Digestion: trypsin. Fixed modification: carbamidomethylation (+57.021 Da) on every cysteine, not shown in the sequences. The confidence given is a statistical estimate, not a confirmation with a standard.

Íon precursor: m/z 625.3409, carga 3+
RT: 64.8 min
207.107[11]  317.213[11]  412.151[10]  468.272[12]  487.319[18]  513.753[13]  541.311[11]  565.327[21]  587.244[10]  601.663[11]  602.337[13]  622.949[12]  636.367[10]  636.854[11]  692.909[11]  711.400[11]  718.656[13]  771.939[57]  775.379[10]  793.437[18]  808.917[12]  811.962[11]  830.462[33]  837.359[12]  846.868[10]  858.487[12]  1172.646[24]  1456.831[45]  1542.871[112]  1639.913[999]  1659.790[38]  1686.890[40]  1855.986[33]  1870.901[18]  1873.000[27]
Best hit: AYPSALVDKVEVDVAGLK (0.99)
Formula: C85H140N20O27
Monoisotopic mass: 1873.0197 Da
Bond coverage: 10 of 17
Measured neutral mass: 1873.001 Da
Order taken from the database: S4-A5, D8-V10, E11-V12, V14-A15, G16-K18
Annotation: 317.213 (y3); 487.319 (y5); 601.663 (y17^3); 636.367 (y12^2); 636.854 (b12^2); 692.909 (y13^2); 771.939 (y15^2); 811.962 (y16-NH3^2); 830.462 (y8); 1172.646 (y11); 1542.871 (y15); 1639.913 (y16)